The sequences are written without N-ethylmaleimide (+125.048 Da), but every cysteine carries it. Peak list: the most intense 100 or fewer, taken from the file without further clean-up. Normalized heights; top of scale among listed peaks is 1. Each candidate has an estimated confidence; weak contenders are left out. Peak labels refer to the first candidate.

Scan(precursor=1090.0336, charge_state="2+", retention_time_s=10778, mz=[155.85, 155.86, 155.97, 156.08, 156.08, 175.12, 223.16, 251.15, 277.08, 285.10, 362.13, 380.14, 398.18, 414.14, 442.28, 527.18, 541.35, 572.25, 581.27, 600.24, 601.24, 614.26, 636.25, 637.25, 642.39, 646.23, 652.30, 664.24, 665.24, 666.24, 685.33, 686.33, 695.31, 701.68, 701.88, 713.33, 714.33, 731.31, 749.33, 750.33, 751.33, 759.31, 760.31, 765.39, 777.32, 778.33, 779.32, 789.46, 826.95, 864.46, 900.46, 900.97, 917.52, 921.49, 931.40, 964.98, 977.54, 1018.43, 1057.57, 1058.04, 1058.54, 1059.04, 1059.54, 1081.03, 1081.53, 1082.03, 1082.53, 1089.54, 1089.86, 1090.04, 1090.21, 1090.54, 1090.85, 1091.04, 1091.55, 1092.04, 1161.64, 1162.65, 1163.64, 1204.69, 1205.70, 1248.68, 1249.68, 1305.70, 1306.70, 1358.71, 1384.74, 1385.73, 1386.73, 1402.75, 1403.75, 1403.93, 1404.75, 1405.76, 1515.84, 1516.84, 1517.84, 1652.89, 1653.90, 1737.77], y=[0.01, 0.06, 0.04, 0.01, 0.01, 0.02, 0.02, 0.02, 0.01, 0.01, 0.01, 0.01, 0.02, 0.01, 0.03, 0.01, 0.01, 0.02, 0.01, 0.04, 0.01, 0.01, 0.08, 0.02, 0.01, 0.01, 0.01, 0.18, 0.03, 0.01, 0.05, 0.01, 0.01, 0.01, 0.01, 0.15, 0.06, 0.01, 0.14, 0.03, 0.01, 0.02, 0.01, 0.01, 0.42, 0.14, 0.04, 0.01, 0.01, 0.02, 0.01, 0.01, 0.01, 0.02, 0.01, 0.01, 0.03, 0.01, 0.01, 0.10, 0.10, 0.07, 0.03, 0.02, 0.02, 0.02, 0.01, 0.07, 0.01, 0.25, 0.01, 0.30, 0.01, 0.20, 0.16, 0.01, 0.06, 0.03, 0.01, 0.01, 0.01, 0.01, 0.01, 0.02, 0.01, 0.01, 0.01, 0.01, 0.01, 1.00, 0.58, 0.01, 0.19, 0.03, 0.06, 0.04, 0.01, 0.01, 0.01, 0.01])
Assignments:
| m/z | ion |
|---|---|
| 175.12 | y1+ |
| 442.28 | y4+ |
| 541.35 | y5+ |
| 642.39 | y6+ |
| 789.46 | y7+ |
| 917.52 | y8+ |
| 1161.64 | y10+ |
| 1248.68 | y11+ |
| 1305.70 | y12+ |
| 1402.75 | y13+ |
| 701.88 | y13++ |
| 1515.84 | y14+ |
| 1652.89 | y15+ |
| 826.95 | y15++ |
| 900.46 | y16++ |
| 964.98 | y17++ |
| 380.14 | b3+ |
| 527.18 | b4+ |
| 664.24 | b5+ |
| 777.32 | b6+ |
| 931.40 | b8+ |
| 1018.43 | b9+ |
| 1384.74 | y13-H2O+ |
| 1385.73 | y13-NH3+ |
| 362.13 | b3-H2O+ |
| 600.24 | b5-CH4SO+ |
| 646.23 | b5-H2O+ |
| 713.33 | b6-CH4SO+ |
| 759.31 | b6-H2O+ |
| 636.25 | a5+ |
| 749.33 | a6+ |
| 1058.04 | prec-CH4SO++ |
| 1081.03 | prec-H2O++ |
| 1090.04 | prec++ |
| 223.16 | internal HI-CO |
| 251.15 | internal HI |
| 277.08 | internal EM[+15.9949] |
| 285.10 | internal M[+15.9949]H |
| 398.18 | internal M[+15.9949]HI |
| 414.14 | internal EM[+15.9949]H |
| 601.24 | b5-CH4SO+ iso1 |
| 637.25 | a5+ iso1 |
| 665.24 | b5+ iso1 |
| 714.33 | b6-CH4SO+ iso1 |
| 750.33 | a6+ iso1 |
| 751.33 | a6+ iso2 |
| 760.31 | b6-H2O+ iso1 |
| 778.33 | b6+ iso1 |
| 779.32 | b6+ iso2 |
| 900.97 | y16++ iso1 |
| 1058.54 | prec-CH4SO++ iso1 |
| 1059.04 | prec-CH4SO++ iso2 |
| 1059.54 | prec-CH4SO++ iso3 |
| 1081.53 | prec-H2O++ iso1 |
| 1082.03 | prec-H2O++ iso2 |
| 1082.53 | prec-H2O++ iso3 |
| 1090.54 | prec++ iso1 |
| 1091.04 | prec++ iso2 |
| 1162.65 | y10+ iso1 |
| 1163.64 | y10+ iso2 |
| 1249.68 | y11+ iso1 |
| 1306.70 | y12+ iso1 |
| 1386.73 | y13-NH3+ iso1 |
| 1403.75 | y13+ iso1 |
| 1404.75 | y13+ iso2 |
| 1405.76 | y13+ iso3 |
| 1516.84 | y14+ iso1 |
| 1517.84 | y14+ iso2 |
| 1653.90 | y15+ iso1 |
ID: YSEM[+15.9949]HIPGSPFQFTVGPLR (prob. 99%)
Calculated mass: 2178.0568 Da
Error: -1.9 ppm
Backbone bonds with an ion: 14 of 18
Measured neutral mass: 2178.053 Da

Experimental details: Sampled organism(s): Drosophila melanogaster. The digestion used trypsin. The mass spectrometer used was Q Exactive Plus, with HCD as the fragmentation method.